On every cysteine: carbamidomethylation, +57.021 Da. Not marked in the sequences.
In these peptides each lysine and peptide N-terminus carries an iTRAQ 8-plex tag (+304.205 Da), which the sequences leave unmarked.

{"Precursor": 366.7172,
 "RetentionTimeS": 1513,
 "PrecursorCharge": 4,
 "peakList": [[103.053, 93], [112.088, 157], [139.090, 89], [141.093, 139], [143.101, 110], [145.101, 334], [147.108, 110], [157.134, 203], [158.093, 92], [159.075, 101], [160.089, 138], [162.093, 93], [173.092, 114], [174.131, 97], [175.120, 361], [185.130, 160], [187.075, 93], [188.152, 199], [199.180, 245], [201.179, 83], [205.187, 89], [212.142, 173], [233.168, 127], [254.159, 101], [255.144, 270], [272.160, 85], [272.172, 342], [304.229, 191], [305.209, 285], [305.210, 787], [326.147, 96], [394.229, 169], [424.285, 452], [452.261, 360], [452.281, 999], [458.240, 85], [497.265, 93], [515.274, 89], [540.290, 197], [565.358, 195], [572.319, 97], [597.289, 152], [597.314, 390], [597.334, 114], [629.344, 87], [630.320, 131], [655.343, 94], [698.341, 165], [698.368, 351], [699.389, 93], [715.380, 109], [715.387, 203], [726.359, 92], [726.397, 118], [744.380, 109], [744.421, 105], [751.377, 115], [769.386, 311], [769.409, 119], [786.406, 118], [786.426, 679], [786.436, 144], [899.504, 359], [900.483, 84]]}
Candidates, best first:
- FLIATGERPR [0.99]
Explained intensity: 47% | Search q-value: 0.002 | From protein: Thioredoxin reductase 1, cytoplasmic (TXNRD1, A0ABI7XWG7) | Location: 322-331 | Species: Felis catus
Marked peaks: 112.088 (R-NH3 immonium), 157.134 (internal IA-CO), 158.093 (y1-NH3), 173.092 (internal AT), 175.120 (y1), 185.130 (internal IA), 255.144 (y2-NH3), 272.172 (y2), 424.285 (a1), 452.281 (b1), 540.290 (y4-NH3), 565.358 (b2), 597.314 (y5-NH3), 698.368 (y6-NH3), 715.387 (y6), 769.386 (y7-NH3), 786.426 (y7), 899.504 (y8)

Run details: Material from Felis catus was analysed. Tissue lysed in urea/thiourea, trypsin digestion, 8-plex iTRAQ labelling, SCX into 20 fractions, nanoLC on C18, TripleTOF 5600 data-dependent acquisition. The sample: time: 7 days post-infection. Enzyme used for proteolysis: trypsin. The mass spectrometer used for acquisition was TripleTOF 5600.